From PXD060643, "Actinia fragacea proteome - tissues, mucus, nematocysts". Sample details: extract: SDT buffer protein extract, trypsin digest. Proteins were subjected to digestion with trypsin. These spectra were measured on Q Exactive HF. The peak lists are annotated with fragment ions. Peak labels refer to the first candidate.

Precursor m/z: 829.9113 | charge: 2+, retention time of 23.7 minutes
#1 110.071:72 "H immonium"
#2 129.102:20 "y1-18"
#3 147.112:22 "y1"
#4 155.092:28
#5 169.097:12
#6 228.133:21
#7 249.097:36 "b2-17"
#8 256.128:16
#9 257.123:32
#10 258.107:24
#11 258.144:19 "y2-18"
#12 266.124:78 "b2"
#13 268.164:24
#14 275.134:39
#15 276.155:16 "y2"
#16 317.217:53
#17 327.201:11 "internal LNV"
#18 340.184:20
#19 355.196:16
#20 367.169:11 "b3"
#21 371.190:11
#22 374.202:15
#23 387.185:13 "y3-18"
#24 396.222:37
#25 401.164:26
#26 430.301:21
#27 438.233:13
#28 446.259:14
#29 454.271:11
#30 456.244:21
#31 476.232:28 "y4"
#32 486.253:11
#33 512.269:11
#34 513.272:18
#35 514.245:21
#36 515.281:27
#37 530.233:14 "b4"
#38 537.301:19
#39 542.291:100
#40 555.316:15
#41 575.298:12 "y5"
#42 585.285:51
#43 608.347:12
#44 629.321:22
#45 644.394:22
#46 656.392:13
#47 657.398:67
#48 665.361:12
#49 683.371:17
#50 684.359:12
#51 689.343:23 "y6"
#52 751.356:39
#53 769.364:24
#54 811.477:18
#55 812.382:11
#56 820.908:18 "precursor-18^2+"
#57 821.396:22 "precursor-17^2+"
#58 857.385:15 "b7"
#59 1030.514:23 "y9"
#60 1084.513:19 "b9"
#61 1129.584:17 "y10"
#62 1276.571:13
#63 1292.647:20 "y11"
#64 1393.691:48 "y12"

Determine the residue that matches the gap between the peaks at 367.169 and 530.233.
Difference 163.064, in line with tyrosine (Y) (residue mass 163.063).

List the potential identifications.
HQTYVNNLNVAEEK (high)

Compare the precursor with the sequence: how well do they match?
+1.2 ppm, based on a calculated m/z of 829.9103.

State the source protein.
Superoxide dismutase (LOC116292528, A0A6P8HSS1, Actinia tenebrosa), residues 57 to 70.